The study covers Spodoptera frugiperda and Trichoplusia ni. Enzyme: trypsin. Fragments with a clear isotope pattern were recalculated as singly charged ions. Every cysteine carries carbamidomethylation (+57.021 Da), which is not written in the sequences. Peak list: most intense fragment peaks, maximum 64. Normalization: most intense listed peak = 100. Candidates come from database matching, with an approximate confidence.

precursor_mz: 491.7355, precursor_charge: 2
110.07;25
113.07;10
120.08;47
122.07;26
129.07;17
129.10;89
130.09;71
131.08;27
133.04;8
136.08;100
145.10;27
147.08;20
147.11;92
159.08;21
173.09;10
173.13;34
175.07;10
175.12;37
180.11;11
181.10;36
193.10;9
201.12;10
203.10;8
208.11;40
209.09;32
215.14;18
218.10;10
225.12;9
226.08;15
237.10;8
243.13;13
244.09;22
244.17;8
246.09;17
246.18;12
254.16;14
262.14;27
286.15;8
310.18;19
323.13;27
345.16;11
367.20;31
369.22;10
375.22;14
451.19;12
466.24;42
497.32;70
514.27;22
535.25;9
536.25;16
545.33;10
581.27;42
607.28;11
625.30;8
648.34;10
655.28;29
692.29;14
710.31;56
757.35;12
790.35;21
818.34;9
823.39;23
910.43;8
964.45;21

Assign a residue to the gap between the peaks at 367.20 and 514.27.
Measured gap 147.07 versus residue mass 147.07: a match to phenylalanine (F).

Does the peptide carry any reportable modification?
No modification to report.

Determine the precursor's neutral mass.
Take the m/z, subtract 1.00728, multiply what remains by 2, and you get 981.456 Da.

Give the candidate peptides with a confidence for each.
QPNEFGYK (0.99)

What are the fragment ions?
147.11 is y1 | 310.18 is y2 | 367.20 is y3 | 514.27 is y4 | 757.35 is y6 | 129.10 is y1-H2O | 130.09 is y1-NH3 | 625.30 is y5-H2O | 208.11 is b2-H2O | 209.09 is b2-NH3 | 323.13 is b3-NH3 | 451.19 is b4-H2O | 655.28 is b6-H2O | 818.34 is b7-H2O | 120.08 is immonium F | 136.08 is immonium Y

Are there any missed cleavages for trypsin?
None were missed.

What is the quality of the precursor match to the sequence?
Theoretical m/z 491.7351; mass error +0.9 ppm.

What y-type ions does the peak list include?
y1, y2, y3, y4 and y6.